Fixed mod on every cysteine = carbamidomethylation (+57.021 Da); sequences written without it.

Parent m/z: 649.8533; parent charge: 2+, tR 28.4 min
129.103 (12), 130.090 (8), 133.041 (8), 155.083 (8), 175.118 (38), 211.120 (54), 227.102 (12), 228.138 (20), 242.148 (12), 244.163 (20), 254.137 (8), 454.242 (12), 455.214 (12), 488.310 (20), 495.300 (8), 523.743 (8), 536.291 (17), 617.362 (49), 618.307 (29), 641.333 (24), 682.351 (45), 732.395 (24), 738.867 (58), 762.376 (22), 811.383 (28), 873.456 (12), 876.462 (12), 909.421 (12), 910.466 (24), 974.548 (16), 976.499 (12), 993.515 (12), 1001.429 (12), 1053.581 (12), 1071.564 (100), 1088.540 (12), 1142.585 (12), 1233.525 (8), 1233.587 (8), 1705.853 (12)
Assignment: ARPELDEVTLR
Confidence: 99%
Mods: none; Molecular formula: C55H95N17O19; Precursor error: -5.4 ppm; Share of listed intensity explained: 56%; Bond coverage: 7 of 10; Neutral mass: 1297.692 Da; Stretches of unproven order: A1-R2, P3-E4, T9-L10
Fragment annotation:
m/z 175.118: y1
m/z 488.310: y4
m/z 617.362: y5
m/z 732.395: y6
m/z 1071.564: y9
m/z 536.291: y9^2+
m/z 454.242: b4
m/z 682.351: b6
m/z 811.383: b7
m/z 910.466: b8
m/z 211.120: b2-NH3
m/z 993.515: b9-H2O
m/z 641.333: prec-NH3^2+
m/z 227.102: int(PE)
m/z 455.214: int(PELD)

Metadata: The analysed material came from Cyprinus carpio. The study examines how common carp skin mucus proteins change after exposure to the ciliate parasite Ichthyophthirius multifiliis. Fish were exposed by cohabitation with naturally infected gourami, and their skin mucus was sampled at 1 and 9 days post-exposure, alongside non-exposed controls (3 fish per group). Sample conditions: material: skin mucus; treatment: Ichthyophthirius multifiliis exposure by cohabitation; time: 9 days post-exposure; group: exposed 9 days. Protease for the digest: trypsin. Acquired on TripleTOF 5600.